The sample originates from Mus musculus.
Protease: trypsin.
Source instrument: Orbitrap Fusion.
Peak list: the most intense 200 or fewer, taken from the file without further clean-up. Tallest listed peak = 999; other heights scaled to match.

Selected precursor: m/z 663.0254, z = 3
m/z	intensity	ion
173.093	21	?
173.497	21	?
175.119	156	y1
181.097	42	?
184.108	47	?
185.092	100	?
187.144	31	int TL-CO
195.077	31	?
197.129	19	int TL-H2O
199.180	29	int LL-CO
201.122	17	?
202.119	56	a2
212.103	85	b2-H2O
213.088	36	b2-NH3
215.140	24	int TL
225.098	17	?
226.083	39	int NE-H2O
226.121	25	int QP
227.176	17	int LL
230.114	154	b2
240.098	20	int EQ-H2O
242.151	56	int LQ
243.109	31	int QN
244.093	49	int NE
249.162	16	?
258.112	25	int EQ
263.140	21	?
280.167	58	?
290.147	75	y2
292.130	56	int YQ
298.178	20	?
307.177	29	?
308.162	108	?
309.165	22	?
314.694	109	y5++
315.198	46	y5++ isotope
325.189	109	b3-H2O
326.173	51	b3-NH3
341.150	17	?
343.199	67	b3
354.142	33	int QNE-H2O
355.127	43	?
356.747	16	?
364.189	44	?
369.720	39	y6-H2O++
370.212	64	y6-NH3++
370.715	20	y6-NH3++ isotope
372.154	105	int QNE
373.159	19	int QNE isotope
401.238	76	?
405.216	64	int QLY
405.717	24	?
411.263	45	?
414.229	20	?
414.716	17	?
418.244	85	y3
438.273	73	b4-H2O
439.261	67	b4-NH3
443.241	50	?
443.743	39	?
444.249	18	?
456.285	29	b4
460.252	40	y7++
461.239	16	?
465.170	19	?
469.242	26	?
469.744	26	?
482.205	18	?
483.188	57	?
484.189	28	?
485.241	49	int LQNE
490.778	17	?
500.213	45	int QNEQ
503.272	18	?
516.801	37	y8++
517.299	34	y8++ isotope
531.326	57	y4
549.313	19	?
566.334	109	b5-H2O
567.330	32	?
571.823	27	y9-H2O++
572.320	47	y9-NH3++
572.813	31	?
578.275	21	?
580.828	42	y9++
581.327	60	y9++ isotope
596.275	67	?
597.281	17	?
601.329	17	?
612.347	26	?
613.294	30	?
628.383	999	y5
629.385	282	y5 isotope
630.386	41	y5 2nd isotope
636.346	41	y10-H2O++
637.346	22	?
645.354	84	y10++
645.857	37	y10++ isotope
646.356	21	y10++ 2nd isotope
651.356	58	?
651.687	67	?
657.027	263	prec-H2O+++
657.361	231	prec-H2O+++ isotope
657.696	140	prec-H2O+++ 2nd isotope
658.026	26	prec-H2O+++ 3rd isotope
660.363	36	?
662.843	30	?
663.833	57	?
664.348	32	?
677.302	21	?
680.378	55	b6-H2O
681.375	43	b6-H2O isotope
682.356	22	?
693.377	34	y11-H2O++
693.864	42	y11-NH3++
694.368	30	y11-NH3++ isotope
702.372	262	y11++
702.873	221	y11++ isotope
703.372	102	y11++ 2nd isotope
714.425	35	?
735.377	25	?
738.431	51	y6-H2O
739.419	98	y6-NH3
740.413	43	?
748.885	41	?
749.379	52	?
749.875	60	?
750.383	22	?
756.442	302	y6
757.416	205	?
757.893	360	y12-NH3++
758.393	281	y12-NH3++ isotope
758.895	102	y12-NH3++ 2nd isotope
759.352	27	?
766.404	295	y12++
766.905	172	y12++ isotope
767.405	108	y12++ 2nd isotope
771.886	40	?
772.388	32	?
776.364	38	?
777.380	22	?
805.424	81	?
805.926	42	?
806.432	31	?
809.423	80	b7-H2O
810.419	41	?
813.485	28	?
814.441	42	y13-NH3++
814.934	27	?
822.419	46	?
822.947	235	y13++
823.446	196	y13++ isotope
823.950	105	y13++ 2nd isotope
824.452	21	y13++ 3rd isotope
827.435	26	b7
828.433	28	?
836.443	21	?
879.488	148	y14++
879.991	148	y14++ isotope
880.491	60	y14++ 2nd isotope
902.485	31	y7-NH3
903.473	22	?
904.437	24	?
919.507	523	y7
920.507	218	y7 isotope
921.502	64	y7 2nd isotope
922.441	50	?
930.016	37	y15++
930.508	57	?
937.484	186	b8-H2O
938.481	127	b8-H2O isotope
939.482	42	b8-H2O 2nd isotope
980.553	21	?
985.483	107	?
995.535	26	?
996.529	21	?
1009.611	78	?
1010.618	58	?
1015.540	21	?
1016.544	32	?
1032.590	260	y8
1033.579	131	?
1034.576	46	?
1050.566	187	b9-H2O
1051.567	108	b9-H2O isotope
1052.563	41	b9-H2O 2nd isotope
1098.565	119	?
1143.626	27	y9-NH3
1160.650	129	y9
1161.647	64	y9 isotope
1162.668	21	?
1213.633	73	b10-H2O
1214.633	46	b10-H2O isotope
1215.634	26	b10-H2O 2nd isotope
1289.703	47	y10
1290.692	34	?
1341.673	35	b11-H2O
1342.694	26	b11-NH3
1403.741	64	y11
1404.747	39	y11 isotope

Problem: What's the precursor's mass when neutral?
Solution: With 1.00728 as the proton mass, (m/z − 1.00728) × 3 = 1986.054 Da.

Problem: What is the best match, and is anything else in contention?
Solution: {"QTLLQNEQLYQPLKDR": "99%"}

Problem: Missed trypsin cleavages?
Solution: Count: 1. Location: after K14.